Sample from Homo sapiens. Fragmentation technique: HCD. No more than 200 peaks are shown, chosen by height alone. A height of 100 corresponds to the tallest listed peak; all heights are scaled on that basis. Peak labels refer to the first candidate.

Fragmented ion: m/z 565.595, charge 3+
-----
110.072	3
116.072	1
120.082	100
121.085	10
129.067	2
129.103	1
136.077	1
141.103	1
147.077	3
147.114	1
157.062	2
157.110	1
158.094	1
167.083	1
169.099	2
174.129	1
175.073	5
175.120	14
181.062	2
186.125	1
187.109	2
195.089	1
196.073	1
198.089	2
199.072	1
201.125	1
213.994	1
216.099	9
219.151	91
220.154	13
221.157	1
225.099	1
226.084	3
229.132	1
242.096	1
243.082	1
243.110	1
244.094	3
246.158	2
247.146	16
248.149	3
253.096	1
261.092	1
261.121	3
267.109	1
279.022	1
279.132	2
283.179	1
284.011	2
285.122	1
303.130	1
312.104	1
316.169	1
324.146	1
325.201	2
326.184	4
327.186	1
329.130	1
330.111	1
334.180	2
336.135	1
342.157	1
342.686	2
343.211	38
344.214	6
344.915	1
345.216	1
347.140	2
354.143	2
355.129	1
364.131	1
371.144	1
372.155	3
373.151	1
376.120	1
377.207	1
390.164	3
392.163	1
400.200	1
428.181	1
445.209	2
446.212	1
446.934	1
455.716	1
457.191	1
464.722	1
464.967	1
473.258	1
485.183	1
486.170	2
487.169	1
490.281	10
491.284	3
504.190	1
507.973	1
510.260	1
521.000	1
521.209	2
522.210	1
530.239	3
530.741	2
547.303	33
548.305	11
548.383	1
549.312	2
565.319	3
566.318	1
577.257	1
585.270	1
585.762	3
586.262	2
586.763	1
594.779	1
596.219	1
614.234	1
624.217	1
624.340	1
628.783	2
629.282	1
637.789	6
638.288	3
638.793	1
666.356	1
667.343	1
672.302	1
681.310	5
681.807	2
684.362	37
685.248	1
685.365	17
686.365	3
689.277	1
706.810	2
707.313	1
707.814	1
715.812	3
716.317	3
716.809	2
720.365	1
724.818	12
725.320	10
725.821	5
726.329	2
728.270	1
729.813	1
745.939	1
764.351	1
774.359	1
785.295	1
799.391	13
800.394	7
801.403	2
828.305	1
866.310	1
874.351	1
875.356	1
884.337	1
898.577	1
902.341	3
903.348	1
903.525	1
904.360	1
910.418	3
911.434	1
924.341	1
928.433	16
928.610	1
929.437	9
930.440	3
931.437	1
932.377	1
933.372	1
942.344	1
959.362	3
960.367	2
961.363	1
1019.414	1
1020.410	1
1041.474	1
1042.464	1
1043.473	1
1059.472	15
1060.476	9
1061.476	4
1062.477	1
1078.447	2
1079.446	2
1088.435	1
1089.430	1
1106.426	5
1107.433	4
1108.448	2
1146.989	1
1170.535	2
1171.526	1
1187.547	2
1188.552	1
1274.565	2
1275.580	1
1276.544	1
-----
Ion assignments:
| m/z | ion |
|---|---|
| 110.072 | imm. H |
| 120.082 | imm. F |
| 121.085 | imm. F 13C |
| 141.103 | int(PA-CO) |
| 147.077 | int(SS-CO) |
| 157.062 | int(SS-H2O) |
| 157.110 | y1-H2O |
| 158.094 | y1-NH3 |
| 169.099 | int(PA) |
| 175.073 | int(SS) |
| 175.120 | y1 |
| 187.109 | int(VS) |
| 195.089 | int(HG) |
| 198.089 | int(SQ-H2O) |
| 216.099 | int(SQ) |
| 219.151 | a2 |
| 220.154 | a2 13C |
| 221.157 | a2 13C2 |
| 225.099 | int(DH-CO) |
| 229.132 | b2-H2O |
| 243.082 | int(ME-H2O) |
| 246.158 | y2 |
| 247.146 | b2 |
| 248.149 | b2 13C |
| 253.096 | int(DH) |
| 261.092 | int(ME) |
| 285.122 | int(SSQ-H2O) |
| 303.130 | int(SSQ) |
| 316.169 | b3-H2O |
| 325.201 | y3-H2O |
| 326.184 | y3-NH3 |
| 327.186 | y3-NH3 13C |
| 329.130 | int(SQM-H2O) |
| 334.180 | b3 |
| 342.157 | int(HGF) |
| 342.686 | y6(2+) |
| 343.211 | y3 |
| 344.214 | y3 13C |
| 345.216 | y3 13C2 |
| 347.140 | int(SQM) |
| 376.120 | int(MED) |
| 390.164 | int(SSSQ) |
| 400.200 | y7(2+) |
| 455.716 | y8-H2O(2+) |
| 464.722 | y8(2+) |
| 473.258 | y4-NH3 |
| 490.281 | y4 |
| 491.284 | y4 13C |
| 530.239 | y9(2+) |
| 530.741 | y9(2+) 13C |
| 547.303 | y5 |
| 548.305 | y5 13C |
| 549.312 | y5 13C2 |
| 585.270 | y10-H2O(2+) |
| 585.762 | y10-NH3(2+) |
| 586.262 | y10-NH3(2+) 13C |
| 586.763 | y10-NH3(2+) 13C2 |
| 628.783 | y11-H2O(2+) |
| 629.282 | y11-H2O(2+) 13C |
| 637.789 | y11(2+) |
| 638.288 | y11(2+) 13C |
| 638.793 | y11(2+) 13C2 |
| 672.302 | y12-H2O(2+) |
| 684.362 | y6 |
| 685.365 | y6 13C |
| 686.365 | y6 13C2 |
| 715.812 | y13-H2O(2+) |
| 716.317 | y13-H2O(2+) 13C |
| 724.818 | y13(2+) |
| 725.320 | y13(2+) 13C |
| 725.821 | y13(2+) 13C2 |
| 774.359 | y14(2+) |
| 799.391 | y7 |
| 800.394 | y7 13C |
| 801.403 | y7 13C2 |
| 910.418 | y8-H2O |
| 928.433 | y8 |
| 929.437 | y8 13C |
| 930.440 | y8 13C2 |
| 931.437 | y8 13C3 |
| 1041.474 | y9-H2O |
| 1059.472 | y9 |
| 1060.476 | y9 13C |
| 1061.476 | y9 13C2 |
| 1062.477 | y9 13C3 |
| 1274.565 | y11 |
| 1275.580 | y11 13C |
Proposed peptide: FVSSSQMEDHGFPAR, probability 99%
PTMs: none; Backbone bonds with an ion: 13 of 14; Protein match: Uncharacterized protein C10orf55 (C10orf55, Q5SWW7); Protein's organism: Homo sapiens; Measured neutral mass: 1693.763 Da